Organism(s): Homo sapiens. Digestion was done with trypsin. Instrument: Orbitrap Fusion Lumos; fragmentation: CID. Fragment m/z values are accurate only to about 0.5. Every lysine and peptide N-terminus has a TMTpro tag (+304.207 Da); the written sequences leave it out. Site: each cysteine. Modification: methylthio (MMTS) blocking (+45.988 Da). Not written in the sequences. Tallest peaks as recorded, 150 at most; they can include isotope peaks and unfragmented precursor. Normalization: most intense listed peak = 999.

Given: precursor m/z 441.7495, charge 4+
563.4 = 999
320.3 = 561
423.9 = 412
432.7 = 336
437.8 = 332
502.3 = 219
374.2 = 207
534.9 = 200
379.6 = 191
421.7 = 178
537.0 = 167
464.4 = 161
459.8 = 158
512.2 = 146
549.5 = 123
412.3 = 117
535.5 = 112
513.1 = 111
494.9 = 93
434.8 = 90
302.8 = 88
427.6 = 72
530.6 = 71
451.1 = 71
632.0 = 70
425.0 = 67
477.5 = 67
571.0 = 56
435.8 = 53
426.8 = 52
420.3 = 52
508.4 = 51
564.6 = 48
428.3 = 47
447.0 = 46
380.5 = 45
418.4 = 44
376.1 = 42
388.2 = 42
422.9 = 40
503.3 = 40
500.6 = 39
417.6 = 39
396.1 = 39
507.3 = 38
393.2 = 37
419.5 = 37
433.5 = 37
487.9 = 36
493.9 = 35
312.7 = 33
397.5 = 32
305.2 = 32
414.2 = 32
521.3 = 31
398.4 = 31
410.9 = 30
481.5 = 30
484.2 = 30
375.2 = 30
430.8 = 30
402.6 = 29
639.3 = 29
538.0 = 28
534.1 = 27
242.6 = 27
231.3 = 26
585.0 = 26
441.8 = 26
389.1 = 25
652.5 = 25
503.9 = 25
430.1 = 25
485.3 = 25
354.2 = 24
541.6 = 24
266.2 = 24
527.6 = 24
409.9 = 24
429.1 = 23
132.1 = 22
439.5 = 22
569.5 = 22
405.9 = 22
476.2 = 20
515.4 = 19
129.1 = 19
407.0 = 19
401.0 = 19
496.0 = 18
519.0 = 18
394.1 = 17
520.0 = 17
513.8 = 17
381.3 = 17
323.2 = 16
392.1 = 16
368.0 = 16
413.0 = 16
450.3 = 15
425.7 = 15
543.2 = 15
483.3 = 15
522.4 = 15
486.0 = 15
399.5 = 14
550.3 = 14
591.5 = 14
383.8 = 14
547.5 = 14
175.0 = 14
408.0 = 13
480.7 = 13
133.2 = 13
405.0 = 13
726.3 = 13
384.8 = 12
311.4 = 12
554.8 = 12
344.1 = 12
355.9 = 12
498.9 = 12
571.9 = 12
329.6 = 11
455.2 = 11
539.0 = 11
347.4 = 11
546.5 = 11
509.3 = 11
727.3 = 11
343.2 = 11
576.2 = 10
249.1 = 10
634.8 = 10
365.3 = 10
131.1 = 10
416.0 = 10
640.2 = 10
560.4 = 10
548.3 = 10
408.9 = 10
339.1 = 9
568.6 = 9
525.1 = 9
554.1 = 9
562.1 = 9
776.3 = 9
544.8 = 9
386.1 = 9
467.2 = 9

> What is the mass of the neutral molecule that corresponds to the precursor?
Multiplying (m/z − 1.00728) by 4 gives a neutral mass of 1762.969 Da.

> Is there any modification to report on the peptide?
No, there is none to report.

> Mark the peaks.
374.2 y3 +AQR, 502.3 y4 +Q, 639.3 y5 +H, 320.3 y5++, 494.9 b6++, 563.4 b7++ +H, 421.7 b8+++ +H, 464.4 b9+++ +Q, 375.2 y3 13C, 503.3 y4 13C, 640.2 y5 13C

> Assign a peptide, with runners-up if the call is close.
1. RYPGPLHHQAQR | near certain